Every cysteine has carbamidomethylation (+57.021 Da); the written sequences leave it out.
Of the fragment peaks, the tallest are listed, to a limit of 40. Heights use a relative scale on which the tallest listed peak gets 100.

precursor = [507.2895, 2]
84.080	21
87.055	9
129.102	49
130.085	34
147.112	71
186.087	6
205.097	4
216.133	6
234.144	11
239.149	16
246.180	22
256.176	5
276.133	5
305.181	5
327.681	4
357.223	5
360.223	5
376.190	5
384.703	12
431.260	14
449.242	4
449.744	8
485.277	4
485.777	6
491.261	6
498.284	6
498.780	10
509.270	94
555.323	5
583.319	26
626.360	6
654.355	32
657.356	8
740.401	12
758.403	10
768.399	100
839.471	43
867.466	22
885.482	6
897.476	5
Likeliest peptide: VRTPEANVK - very strong, 99%
PTMs: none; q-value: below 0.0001; Neutral mass: 1012.564 Da; Order not shown by the fragments: V1-R2, P4-E5
Interpreted peaks:
768.399 → b7
147.112 → y1
129.102 → y1-18
839.471 → a8
130.085 → y1-17
654.355 → b6
583.319 → b5
867.466 → b8
246.180 → y2
84.080 → K-17 immonium
239.149 → b2-17
431.260 → y4
384.703 → b7^2
740.401 → a7
758.403 → y7
498.780 → p-17^2
87.055 → N immonium
657.356 → y6
186.087 → internal AN
498.284 → p-18^2
626.360 → a6
216.133 → y4^2
357.223 → b3
256.176 → b2
360.223 → y3
897.476 → y8-17
376.190 → b7-17^2
555.323 → a5
449.242 → y8-17^2
327.681 → b6^2

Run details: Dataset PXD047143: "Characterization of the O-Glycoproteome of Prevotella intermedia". The biological material was derived from Prevotella intermedia ATCC 25611 = DSM 20706. The sample was digested using trypsin. Mass spectrometer: Orbitrap Fusion Lumos.